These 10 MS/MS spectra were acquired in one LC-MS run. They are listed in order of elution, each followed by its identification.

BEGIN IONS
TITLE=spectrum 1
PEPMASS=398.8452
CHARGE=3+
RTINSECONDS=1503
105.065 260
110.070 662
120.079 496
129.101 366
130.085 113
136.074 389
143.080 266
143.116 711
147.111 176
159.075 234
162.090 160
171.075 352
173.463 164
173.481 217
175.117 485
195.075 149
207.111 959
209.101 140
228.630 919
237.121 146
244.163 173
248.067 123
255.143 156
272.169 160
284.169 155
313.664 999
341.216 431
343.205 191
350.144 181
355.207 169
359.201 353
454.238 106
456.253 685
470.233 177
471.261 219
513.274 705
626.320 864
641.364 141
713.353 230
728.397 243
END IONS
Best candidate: SFSC[Carbamidomethyl]GSVDAHK
P(correct): 95%
Peak labels: 147.11 y1 +K, 284.17 y2 +H, 355.21 y3 +A, 470.23 y4 +D, 713.35 y7 +GSV, 129.10 y1-H2O, 130.09 y1-NH3, 207.11 a2, 110.07 immonium H, 120.08 immonium F

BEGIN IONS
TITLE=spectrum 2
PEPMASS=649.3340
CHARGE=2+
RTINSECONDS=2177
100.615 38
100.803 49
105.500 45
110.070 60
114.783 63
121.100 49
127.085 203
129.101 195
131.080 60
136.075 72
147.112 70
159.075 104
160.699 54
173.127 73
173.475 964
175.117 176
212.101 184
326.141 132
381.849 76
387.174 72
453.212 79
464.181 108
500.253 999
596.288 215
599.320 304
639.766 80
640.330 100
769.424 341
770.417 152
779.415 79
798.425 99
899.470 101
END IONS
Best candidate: SAAGGGQGLVPGGGGR
P(correct): 90%
Peak labels: 175.12 y1 +R, 500.25 y6, 599.32 y7 +V, 769.42 y9 +GL, 159.08 b2 +SA, 212.10 b3-H2O, 326.14 b5-H2O, 131.08 a2

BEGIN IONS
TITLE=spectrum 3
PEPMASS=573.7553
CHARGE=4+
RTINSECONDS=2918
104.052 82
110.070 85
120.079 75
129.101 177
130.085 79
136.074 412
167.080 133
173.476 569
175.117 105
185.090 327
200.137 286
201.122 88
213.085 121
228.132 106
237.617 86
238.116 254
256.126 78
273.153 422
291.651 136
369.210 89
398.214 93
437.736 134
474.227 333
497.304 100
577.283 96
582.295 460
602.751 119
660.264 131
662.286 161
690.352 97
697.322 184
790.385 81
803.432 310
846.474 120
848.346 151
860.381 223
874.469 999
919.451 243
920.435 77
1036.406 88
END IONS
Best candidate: DPAGMPHPESGQDLYDPSHGGK
P(correct): 90%
Peak labels: 398.21 y4, 582.30 y6 +PS, 291.65 y6^2, 697.32 y7 +D, 860.38 y8 +Y, 213.09 b2 +DP, 602.75 b12^2, 660.26 b13^2 +D, 129.10 y1-H2O, 130.09 y1-NH3, 185.09 a2, 256.13 a3, 104.05 immonium M, 110.07 immonium H, 136.07 immonium Y

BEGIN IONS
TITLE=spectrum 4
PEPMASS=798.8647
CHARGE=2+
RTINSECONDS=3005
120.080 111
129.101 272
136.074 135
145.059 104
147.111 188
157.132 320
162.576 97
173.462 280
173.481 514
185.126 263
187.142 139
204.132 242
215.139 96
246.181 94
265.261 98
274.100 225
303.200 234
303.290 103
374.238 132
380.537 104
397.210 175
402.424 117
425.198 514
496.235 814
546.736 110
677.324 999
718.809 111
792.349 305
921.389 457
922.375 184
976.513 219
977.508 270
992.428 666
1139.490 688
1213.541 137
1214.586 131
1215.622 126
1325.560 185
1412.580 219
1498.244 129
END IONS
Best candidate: LASGEFAEDPC[Carbamidomethyl]SSVK
P(correct): 99%
Peak labels: 147.11 y1 +K, 246.18 y2 +V, 677.32 y6, 792.35 y7 +D, 921.39 y8 +E, 992.43 y9 +A, 1139.49 y10 +F, 1325.56 y12 +GE, 1412.58 y13 +S, 185.13 b2 +LA, 129.10 y1-H2O, 157.13 a2, 145.06 int. SG, 274.10 int. SGE, 120.08 immonium F

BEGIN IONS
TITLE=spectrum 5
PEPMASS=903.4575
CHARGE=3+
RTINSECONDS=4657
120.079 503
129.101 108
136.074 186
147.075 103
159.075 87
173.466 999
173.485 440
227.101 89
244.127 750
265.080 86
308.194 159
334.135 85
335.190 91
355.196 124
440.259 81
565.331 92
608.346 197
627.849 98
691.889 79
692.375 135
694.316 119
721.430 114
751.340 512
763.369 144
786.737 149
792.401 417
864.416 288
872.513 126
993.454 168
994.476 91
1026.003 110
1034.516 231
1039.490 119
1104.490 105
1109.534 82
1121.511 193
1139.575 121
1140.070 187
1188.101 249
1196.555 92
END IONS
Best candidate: DAFPPLPEKPLPEGVQETGNAWTSK
P(correct): 90%
Peak labels: 335.19 y3 +TSK, 763.37 y7, 864.42 y8 +T, 993.45 y9 +E, 1121.51 y10 +Q, 1034.52 y19^2, 1139.58 y21^2 +PL, 1188.10 y22^2 +P, 792.40 y22^3, 334.14 b3 +DAF, 129.10 y1-H2O, 1104.49 y10-NH3, 1026.00 y19-NH3^2, 159.08 a2, 308.19 int. PPL, 355.20 int. PEK, 565.33 int. PLPEK, 120.08 immonium F, 1140.07 y21^2 isotope

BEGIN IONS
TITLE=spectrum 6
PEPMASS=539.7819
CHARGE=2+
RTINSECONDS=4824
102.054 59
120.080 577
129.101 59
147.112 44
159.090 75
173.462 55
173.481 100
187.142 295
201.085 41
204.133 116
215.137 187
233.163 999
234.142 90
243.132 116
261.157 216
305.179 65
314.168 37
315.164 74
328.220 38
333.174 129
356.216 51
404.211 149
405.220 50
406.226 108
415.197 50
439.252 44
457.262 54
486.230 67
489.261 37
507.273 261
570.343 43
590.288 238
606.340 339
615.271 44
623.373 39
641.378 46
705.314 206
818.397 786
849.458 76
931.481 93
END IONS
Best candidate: FILDWAEGK
P(correct): 99%
Peak labels: 147.11 y1 +K, 204.13 y2 +G, 333.17 y3 +E, 404.21 y4 +A, 590.29 y5 +W, 705.31 y6 +D, 818.40 y7 +L, 931.48 y8 +I, 261.16 b2 +FI, 489.26 b4 +LD, 129.10 y1-H2O, 315.16 y3-H2O, 233.16 a2, 201.09 int. AE, 415.20 int. LDW, 486.23 int. LDWA, 102.05 immonium E, 120.08 immonium F, 159.09 immonium W
Probable second peptide in the scan: TLLELAEGSVVTTASK/3 at m/z 540.30, with 215.14 b2, 234.14 y2, 305.18 y3, 328.22 b3, 406.23 y4, 457.26 b4, 507.27 y5, 570.34 b5, 606.34 y6, 641.38 b6, 849.46 y9

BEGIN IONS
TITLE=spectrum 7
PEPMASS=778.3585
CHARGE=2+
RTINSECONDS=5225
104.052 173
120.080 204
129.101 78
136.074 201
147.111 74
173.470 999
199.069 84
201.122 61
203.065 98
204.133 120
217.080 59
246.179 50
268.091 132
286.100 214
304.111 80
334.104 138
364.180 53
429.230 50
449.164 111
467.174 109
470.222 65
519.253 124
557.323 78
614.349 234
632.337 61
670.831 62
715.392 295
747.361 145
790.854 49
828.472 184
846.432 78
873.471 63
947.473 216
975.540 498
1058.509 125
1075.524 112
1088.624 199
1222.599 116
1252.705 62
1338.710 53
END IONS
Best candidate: SDMFQTVDLWEGK
P(correct): 99%
Peak labels: 147.11 y1 +K, 204.13 y2 +G, 519.25 y4 +WE, 632.34 y5 +L, 747.36 y6 +D, 846.43 y7 +V, 947.47 y8 +T, 1075.52 y9 +Q, 1222.60 y10 +F, 203.07 b2 +SD, 334.10 b3 +M, 129.10 y1-H2O, 1058.51 y9-NH3, 429.23 int. TVDL, 104.05 immonium M, 120.08 immonium F
Probable second peptide in the scan: DTSYLFITGPDVVK/2 at m/z 777.91, with 217.08 b2, 246.18 y2, 304.11 b3, 467.17 b4, 557.32 y5, 614.35 y6, 715.39 y7, 828.47 y8, 975.54 y9, 1088.62 y10

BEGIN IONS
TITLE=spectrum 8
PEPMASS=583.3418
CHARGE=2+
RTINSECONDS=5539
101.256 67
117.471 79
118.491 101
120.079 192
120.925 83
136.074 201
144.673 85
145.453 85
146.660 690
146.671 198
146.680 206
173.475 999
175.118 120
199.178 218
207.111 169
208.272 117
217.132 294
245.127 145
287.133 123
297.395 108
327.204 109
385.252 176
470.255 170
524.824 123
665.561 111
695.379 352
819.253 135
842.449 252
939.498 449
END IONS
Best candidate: ILPFFYPIR
P(correct): 99%
Peak labels: 175.12 y1 +R, 385.25 y3 +PI, 695.38 y5 +FY, 842.45 y6 +F, 939.50 y7 +P, 470.26 y7^2, 199.18 a2, 120.08 immonium F, 136.07 immonium Y

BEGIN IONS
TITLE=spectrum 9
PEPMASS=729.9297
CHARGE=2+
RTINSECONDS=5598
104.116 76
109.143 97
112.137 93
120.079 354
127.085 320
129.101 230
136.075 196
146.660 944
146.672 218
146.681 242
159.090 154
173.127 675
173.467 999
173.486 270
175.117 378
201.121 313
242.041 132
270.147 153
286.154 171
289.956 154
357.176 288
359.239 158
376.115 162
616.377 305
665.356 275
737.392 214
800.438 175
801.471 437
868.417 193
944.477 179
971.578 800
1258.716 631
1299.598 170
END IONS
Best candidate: TVSSLGLTVIEALR
P(correct): 90%
Peak labels: 175.12 y1 +R, 359.24 y3 +AL, 801.47 y7, 1258.72 y12, 201.12 b2 +TV, 971.58 b10, 270.15 b3-H2O, 357.18 b4-H2O, 173.13 a2

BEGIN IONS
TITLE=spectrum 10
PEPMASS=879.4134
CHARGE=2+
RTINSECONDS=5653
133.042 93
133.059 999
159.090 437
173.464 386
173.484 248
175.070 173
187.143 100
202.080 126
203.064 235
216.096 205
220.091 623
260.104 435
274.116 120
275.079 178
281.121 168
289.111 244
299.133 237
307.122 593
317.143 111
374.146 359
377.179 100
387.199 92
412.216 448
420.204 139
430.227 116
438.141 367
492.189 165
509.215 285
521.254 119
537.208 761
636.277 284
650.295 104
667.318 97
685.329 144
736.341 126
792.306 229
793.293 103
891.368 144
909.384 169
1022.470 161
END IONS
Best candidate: VC[Carbamidomethyl]NYVSWINTTISSN
P(correct): 99%
Peak labels: 133.06 y1 +N, 220.09 y2 +S, 307.12 y3 +S, 420.20 y4 +I, 521.25 y5 +T, 736.34 y7 +NT, 260.10 b2 +VC[Carbamidomethyl], 374.15 b3 +N, 537.21 b4 +Y, 636.28 b5 +V, 909.38 b7 +SW, 1022.47 b8 +I, 202.08 y2-H2O, 203.06 y2-NH3, 289.11 y3-H2O, 891.37 b7-H2O, 509.22 a4, 175.07 int. SS, 216.10 int. NT, 274.12 int. SW, 275.08 int. C[Carbamidomethyl]N, 299.13 int. NTT-H2O, 317.14 int. NTT, 377.18 int. NYV, 387.20 int. SWI, 430.23 int. INTT, 438.14 int. C[Carbamidomethyl]NY, 133.04 immonium C(cam), 159.09 immonium W

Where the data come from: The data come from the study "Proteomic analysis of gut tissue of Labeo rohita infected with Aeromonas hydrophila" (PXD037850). This one is from Labeo rohita. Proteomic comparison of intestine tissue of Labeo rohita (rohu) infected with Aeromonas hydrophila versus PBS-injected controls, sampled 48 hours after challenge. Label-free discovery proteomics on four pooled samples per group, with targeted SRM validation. SDS lysis, FASP trypsin digestion, C18 tip cleanup; 1 ug peptides on Easy-nLC 1200 with Orbitrap Fusion, 120 min gradient, DDA, label-free quantification. Sample conditions: material: intestine tissue; treatment: vehicle (PBS injection); time: 48 hours post infection. Proteolysis was carried out with trypsin. MS2 spectra: HCD, acquired on Orbitrap Fusion.